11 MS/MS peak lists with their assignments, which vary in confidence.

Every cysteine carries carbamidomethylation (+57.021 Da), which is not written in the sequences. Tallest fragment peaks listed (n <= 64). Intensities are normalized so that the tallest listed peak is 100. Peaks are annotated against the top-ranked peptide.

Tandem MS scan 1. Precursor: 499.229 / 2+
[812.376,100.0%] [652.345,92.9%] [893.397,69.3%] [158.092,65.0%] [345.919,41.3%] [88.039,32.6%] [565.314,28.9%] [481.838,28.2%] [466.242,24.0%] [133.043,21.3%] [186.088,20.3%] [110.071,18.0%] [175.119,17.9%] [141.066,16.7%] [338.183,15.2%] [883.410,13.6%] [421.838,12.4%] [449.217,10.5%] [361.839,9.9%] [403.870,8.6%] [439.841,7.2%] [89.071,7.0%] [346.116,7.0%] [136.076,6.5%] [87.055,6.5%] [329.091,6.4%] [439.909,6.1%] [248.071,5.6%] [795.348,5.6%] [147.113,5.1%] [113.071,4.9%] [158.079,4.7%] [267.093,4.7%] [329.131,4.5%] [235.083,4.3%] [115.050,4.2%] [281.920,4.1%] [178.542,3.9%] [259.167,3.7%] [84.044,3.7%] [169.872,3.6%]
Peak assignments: 175.12 y1 +R, 338.18 y2 +Y, 466.24 y3 +Q, 565.31 y4 +V, 652.35 y5 +S, 812.38 y6 +C, 883.41 y7 +A, 186.09 b2 +NA, 346.12 b3 +C, 449.22 y3-NH3, 795.35 y6-NH3, 329.09 b3-NH3, 87.06 a1, 158.09 a2, 248.07 int. CS, 84.04 Q-NH3 immonium, 133.04 C(cam) immonium, 136.08 Y immonium
Candidate sequences:
- NACSVQYR (almost certain)
Modified residues: only the fixed ones; Formula: C40H64N14O14S; Source protein: Dedicator of cytokinesis protein 4 (DOCK4, Q8N1I0)

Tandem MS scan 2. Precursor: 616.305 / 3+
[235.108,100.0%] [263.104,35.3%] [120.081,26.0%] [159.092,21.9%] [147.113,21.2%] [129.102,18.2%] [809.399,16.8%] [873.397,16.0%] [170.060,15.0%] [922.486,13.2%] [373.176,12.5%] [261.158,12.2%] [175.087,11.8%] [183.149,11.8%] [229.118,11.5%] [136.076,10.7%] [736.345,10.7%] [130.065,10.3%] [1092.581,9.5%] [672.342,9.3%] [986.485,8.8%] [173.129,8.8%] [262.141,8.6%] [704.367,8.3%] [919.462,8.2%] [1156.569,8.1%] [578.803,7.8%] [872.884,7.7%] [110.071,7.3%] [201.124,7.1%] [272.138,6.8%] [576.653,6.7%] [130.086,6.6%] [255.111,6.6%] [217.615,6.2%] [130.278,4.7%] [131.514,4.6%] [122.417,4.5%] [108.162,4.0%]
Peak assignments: 147.11 y1 +K, 736.35 y6, 873.40 y7 +H, 986.49 y8 +L, 1156.57 y10 +GL, 578.80 y10 2+, 263.10 b2 +DF, 129.10 y1-H2O, 130.09 y1-NH3, 201.12 y2-NH3, 809.40 y7-CH4SO, 922.49 y8-CH4SO, 1092.58 y10-CH4SO, 235.11 a2, 229.12 int. ID, 373.18 int. DSLG, 110.07 H immonium, 120.08 F immonium
Candidate sequences:
- DFIDSLGLLHEQNM(ox)AK (highly likely)
Modified residues: oxidation on M14; Formula: C80H127N21O27S; Source protein: Eukaryotic translation initiation factor 3 subunit M (EIF3M, Q7L2H7)

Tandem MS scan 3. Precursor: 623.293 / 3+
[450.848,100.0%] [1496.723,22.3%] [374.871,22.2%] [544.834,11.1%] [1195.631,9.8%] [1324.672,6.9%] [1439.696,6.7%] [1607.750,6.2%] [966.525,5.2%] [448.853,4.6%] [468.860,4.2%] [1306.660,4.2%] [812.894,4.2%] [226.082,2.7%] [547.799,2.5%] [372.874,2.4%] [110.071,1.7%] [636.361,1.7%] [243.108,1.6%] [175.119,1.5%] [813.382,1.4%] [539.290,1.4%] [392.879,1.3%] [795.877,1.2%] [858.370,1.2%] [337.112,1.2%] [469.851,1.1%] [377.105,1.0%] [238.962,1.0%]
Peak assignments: 175.12 y1 +R, 966.53 y8, 547.80 y9 2+ +Q, 1195.63 y10 +T, 1324.67 y11 +E, 1439.70 y12 +D, 1496.72 y13 +G, 812.89 y14 2+ +Q, 636.36 y5-NH3, 1306.66 y11-H2O, 1607.75 y14-NH3, 226.08 b2-H2O
Candidate sequences:
- ENQGDETQGQQPPQRR (almost certain)
Modified residues: none; Formula: C73H118N28O30; Source protein: Y-box-binding protein 1 (YBX1, P67809)

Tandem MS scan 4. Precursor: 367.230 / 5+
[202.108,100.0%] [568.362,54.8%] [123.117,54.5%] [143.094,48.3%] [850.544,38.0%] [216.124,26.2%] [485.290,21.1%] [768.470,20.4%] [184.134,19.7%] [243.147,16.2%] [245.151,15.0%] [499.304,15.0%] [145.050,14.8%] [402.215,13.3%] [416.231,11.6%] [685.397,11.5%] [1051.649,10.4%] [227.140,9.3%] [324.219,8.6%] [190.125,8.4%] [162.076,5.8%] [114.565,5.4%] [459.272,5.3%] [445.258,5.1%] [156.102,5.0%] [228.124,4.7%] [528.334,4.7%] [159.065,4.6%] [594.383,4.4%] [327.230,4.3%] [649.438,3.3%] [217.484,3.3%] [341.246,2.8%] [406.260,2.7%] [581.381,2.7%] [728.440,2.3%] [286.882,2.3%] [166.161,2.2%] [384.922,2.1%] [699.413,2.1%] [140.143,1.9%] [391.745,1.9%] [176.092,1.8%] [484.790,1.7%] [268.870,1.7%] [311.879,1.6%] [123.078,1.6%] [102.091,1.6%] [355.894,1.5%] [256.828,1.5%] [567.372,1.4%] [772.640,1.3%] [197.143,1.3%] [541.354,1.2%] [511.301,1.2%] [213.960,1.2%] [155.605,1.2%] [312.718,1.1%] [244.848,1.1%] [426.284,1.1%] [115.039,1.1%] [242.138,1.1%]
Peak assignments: 324.22 y5 2+
Candidate sequences:
- LPILFAIGVNFLIFVR (about even)

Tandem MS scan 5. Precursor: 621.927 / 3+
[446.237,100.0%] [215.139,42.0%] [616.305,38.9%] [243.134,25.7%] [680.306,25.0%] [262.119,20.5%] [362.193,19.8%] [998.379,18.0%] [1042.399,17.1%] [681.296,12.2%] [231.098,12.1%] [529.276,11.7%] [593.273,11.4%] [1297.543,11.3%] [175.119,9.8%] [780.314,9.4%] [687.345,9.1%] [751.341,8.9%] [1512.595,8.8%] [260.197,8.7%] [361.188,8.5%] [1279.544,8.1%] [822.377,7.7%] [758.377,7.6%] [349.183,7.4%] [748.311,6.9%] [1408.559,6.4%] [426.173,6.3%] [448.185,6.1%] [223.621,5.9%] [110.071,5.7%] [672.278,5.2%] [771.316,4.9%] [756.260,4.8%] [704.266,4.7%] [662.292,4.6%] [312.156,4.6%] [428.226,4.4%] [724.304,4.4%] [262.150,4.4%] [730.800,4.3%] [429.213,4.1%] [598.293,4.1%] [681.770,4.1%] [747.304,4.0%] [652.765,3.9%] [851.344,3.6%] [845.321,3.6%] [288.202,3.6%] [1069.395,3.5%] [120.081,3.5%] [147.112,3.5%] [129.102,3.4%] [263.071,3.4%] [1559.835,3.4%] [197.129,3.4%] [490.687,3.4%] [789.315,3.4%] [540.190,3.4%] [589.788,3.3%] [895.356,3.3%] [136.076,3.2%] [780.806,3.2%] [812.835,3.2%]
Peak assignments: 175.12 y1 +R, 361.19 y3 +GE, 822.38 y7, 1042.40 b10, 758.38 y7-CH4SO, 136.08 Y immonium
Candidate sequences:
- SDAGMYTCVGTNM(ox)VGER (about even)

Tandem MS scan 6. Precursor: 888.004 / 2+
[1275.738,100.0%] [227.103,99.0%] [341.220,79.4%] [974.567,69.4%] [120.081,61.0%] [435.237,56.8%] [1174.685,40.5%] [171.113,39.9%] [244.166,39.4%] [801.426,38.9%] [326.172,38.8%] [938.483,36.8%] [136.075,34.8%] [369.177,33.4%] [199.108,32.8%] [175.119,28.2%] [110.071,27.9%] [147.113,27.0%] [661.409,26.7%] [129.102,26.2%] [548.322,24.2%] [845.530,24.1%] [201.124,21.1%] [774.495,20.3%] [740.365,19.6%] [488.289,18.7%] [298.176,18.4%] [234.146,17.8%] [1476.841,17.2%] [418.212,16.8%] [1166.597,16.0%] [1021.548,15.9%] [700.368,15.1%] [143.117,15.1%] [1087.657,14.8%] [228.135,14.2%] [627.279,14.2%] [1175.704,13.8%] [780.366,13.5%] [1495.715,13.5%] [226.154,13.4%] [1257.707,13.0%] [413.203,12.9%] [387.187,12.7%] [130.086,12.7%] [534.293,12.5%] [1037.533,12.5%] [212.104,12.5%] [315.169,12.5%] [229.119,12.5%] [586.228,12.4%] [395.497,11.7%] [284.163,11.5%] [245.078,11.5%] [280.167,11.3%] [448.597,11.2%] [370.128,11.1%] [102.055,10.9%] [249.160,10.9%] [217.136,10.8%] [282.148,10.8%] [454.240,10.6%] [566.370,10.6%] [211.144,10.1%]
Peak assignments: 175.12 y1 +R, 435.24 y3 +PY, 548.32 y4 +I, 661.41 y5 +I, 774.50 y6 +I, 845.53 y7 +A, 974.57 y8 +E, 1087.66 y9 +L, 1174.69 y10 +S, 1275.74 y11 +T, 171.11 b2 +AV, 387.19 b4 +ES, 801.43 b8, 418.21 y3-NH3, 1257.71 y11-H2O, 282.15 b3-H2O, 369.18 b4-H2O, 143.12 a2, 102.06 E immonium, 136.08 Y immonium
Candidate sequences:
- AVESITSLEAIIIPYR (almost certain)
Modified residues: none; Formula: C81H135N19O25; Source protein: Nesprin-2 (SYNE2, Q8WXH0)

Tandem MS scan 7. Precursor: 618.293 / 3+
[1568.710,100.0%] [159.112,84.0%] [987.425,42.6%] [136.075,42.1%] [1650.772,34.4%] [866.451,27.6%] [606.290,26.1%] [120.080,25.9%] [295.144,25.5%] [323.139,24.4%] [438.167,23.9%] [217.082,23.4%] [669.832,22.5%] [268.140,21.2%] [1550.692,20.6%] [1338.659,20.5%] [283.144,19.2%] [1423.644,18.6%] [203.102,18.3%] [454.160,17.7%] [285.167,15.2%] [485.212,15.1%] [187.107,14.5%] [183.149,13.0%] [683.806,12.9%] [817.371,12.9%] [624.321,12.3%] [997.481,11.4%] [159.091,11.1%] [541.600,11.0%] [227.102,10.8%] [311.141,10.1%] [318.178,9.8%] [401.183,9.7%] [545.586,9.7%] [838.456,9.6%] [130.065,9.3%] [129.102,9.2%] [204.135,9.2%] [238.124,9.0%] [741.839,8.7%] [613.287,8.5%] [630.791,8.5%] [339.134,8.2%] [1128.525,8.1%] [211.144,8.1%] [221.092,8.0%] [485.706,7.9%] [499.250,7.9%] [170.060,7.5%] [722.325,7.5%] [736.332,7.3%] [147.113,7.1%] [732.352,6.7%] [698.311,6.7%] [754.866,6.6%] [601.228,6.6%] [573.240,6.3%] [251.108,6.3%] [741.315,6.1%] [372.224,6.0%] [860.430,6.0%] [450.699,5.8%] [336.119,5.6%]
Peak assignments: 147.11 y1 +K, 203.10 y3 2+ +EE, 732.35 y6 +ETP, 613.29 y10 2+, 1338.66 y11 +L, 669.83 y11 2+, 129.10 y1-H2O, 120.08 F immonium
Candidate sequences:
- QQEELM(ox)KAFETPEEK (highly likely)
Modified residues: oxidation on M6; Formula: C79H125N19O30S; Source protein: Splicing factor Cactin (CACTIN, Q8WUQ7)

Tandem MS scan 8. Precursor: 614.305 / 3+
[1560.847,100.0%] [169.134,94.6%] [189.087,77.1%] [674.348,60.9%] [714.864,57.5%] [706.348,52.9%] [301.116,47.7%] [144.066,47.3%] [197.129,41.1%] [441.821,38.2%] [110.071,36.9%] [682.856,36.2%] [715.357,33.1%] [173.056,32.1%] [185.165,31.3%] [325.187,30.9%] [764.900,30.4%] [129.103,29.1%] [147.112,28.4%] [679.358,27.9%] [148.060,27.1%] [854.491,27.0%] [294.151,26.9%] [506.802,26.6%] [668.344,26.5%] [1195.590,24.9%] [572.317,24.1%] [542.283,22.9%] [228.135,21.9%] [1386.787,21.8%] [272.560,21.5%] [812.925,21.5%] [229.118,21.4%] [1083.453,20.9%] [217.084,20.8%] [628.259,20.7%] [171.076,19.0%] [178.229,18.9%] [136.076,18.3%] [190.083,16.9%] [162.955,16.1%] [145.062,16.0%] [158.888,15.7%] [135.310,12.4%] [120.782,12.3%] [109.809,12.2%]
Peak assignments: 147.11 y1 +K, 294.15 y2 +M(ox), 668.34 y5 +FVQ, 714.86 y12 2+, 812.93 y14 2+ +PV, 542.28 y14 3+, 217.08 b2 +DT, 129.10 y1-H2O, 854.49 y7-CH4SO, 706.35 y12-NH3 2+, 1560.85 y14-CH4SO, 189.09 a2, 325.19 int. PVQ, 110.07 H immonium
Candidate sequences:
- DTPVQASSHHLFVQM(ox)K (highly likely)
Modified residues: oxidation on M15; Formula: C80H125N23O25S; Source protein: Dedicator of cytokinesis protein 4 (DOCK4, Q8N1I0)

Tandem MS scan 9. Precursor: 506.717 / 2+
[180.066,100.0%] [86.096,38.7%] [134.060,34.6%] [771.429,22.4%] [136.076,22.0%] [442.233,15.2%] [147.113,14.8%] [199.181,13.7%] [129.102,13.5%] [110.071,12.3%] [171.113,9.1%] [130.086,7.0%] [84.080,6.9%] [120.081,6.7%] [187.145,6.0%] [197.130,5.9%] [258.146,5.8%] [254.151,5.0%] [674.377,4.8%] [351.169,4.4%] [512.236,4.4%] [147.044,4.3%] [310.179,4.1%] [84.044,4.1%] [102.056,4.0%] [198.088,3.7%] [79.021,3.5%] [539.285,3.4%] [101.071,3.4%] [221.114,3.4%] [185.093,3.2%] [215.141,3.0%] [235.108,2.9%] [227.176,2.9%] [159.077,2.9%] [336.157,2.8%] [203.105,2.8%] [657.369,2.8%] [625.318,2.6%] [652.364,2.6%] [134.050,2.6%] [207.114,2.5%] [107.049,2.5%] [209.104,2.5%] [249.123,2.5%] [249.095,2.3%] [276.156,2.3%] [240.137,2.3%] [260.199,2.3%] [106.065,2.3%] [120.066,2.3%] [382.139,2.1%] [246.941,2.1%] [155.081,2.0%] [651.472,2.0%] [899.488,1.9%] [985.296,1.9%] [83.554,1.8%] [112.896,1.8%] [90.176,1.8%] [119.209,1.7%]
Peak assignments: none
Candidate sequences: unassigned

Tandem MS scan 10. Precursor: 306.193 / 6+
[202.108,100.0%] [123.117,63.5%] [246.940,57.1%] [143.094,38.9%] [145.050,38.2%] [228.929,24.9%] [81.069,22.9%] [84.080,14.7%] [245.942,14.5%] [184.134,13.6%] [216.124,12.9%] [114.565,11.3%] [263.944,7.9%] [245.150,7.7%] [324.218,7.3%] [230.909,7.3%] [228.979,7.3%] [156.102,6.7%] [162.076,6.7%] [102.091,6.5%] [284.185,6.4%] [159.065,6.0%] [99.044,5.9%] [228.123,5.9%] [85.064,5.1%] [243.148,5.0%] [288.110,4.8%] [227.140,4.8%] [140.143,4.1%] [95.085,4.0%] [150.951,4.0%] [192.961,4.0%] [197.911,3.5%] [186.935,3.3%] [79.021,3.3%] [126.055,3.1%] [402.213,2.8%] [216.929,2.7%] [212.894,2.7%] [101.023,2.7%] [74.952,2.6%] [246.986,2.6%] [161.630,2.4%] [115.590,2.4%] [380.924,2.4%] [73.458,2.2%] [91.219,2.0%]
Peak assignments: 324.22 y5 2+
Candidate sequences:
- LPILFAIGVNFLIFVR (about even)

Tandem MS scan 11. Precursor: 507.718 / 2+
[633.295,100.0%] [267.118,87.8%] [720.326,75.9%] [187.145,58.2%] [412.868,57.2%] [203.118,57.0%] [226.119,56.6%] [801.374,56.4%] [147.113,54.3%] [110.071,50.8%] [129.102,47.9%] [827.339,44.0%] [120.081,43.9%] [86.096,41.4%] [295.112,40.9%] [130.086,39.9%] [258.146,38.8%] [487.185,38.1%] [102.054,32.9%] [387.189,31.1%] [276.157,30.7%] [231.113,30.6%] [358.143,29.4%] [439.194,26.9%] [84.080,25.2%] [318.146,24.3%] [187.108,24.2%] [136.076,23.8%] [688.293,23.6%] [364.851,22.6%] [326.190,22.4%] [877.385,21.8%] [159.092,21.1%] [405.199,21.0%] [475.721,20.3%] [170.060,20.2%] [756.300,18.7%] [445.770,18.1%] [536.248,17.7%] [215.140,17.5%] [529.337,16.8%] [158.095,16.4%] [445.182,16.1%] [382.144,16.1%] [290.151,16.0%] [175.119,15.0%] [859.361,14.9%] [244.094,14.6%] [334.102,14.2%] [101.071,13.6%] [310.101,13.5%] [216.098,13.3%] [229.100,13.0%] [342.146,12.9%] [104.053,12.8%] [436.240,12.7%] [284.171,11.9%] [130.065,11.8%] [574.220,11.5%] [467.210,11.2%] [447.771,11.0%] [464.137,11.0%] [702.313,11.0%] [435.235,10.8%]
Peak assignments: 147.11 y1 +K, 276.16 y2 +E, 405.20 y3 +E, 633.30 y5 +PM, 720.33 y6 +S, 295.11 b2 +M(ox)F, 382.14 b3 +S, 129.10 y1-H2O, 130.09 y1-NH3, 258.15 y2-H2O, 387.19 y3-H2O, 702.31 y6-H2O, 231.11 b2-CH4SO, 318.15 b3-CH4SO, 267.12 a2, 475.72 prec-CH4SO 2+, 358.14 int. PME, 487.19 int. PMEE, 84.08 K-NH3 immonium, 102.05 E immonium, 104.05 M immonium, 120.08 F immonium
Candidate sequences:
- M(ox)FSPMEEK (almost certain)
Modified residues: oxidation on M1; Formula: C43H67N9O15S2; Source protein: AF4/FMR2 family member 4 (AFF4, Q9UHB7)

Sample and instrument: Sample source (organism): Homo sapiens. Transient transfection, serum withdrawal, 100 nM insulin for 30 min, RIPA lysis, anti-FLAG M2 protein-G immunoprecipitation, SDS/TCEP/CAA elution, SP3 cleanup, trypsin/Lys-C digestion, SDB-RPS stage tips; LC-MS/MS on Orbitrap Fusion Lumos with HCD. Digestion: trypsin. For these measurements the instrument was Orbitrap Fusion Lumos. Note that fragments of known charge are reported as if singly charged.